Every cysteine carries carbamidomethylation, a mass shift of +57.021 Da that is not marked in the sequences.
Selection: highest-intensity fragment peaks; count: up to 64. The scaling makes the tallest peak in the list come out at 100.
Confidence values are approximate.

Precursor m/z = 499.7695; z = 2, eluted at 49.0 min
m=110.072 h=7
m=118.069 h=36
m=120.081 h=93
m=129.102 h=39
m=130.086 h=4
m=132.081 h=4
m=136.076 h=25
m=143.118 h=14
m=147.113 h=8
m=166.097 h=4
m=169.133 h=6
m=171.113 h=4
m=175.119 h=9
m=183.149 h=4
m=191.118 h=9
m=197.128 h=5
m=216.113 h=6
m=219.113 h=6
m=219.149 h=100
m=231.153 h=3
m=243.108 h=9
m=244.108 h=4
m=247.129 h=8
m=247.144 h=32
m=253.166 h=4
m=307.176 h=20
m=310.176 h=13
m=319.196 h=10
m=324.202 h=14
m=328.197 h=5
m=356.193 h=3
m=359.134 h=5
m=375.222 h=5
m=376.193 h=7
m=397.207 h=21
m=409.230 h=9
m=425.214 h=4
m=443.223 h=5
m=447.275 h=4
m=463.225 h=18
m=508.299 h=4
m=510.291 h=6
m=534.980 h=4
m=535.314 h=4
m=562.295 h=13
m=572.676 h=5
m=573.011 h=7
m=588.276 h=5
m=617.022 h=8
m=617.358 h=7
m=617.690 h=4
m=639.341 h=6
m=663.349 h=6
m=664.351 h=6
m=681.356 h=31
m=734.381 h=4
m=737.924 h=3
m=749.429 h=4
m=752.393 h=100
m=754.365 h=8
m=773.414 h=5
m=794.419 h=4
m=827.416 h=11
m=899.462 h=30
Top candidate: VFAGNLSYK
Estimated confidence: 99%
Formula: C47H71N11O13
Calculated mass: 997.5233 Da
Explained intensity: 62%
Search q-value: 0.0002
From protein: FOG: RRM domain (A0A0F7SM49)
Taxon: Phaffia rhodozyma
Neutral mass: 997.524 Da
Peak annotations:
a2: 219.149
y7: 752.393
F immonium: 120.081
y1-18: 129.102
b2: 247.144
y6: 681.356
y8: 899.462
Y immonium: 136.076
y3: 397.207
y2: 310.176
internal AGN: 243.108
internal FA-28: 191.118
y1: 147.113
internal FA: 219.113
y6-18: 663.349
y4: 510.291
y7-18: 734.381
y1-17: 130.086
internal AGNL: 356.193

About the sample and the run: The material is from Phaffia rhodozyma. The study asks how the E3 ubiquitin ligase PTR1 regulates carotenoid, sterol and lipid metabolism in the astaxanthin-producing yeast Xanthophyllomyces dendrorhous. Ubiquitinated peptides from wild-type strain CBS 6938 cells were compared with those from a PTR1-disrupted mutant. The sample: strain: CBS 6938; material: cells; time: 12 h culture; extract: K-ε-GG ubiquitin remnant peptide enrichment. Digestion: trypsin. MS instrument: Q Exactive HF-X | fragmentation: HCD.